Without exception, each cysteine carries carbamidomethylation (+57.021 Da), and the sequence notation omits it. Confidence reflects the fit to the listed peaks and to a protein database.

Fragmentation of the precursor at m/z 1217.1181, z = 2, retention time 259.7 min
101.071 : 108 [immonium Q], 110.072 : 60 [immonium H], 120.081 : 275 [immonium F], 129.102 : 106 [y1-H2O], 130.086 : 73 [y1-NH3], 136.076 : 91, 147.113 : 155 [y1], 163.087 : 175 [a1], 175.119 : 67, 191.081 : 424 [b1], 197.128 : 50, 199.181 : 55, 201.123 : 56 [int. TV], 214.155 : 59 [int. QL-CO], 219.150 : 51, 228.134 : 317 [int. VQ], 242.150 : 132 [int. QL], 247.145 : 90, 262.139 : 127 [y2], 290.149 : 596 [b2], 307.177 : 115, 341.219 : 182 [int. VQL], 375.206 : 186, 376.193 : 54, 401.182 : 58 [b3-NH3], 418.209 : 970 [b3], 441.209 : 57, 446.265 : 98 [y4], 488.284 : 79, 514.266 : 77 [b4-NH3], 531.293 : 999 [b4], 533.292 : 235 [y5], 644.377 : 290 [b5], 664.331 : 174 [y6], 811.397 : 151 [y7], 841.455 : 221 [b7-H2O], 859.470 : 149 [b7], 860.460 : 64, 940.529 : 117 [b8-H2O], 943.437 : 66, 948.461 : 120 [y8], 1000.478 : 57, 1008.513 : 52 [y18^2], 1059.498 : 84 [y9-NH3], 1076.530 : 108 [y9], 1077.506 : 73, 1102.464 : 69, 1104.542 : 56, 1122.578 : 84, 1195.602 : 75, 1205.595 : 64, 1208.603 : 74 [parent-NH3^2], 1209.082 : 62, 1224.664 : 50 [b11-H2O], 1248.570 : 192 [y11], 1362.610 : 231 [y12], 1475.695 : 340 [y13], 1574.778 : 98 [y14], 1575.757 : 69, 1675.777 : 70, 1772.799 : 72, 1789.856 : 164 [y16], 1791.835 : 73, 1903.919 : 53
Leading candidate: [+43.0058]-FVQLINTVLNGDQHFMSALDK
Confidence: 99%
Modified residues: carbamylation on the N-terminus | Formula: C108H169N29O33S | Calculated mass: 2432.2158 Da | Species: Homo sapiens | Neutral mass: 2432.222 Da

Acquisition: The origin of the sample is Homo sapiens. Recorded for this sample: material: cell line; strain: SNU119. The protein sample was treated with trypsin for digestion. Fragmentation was carried out by HCD.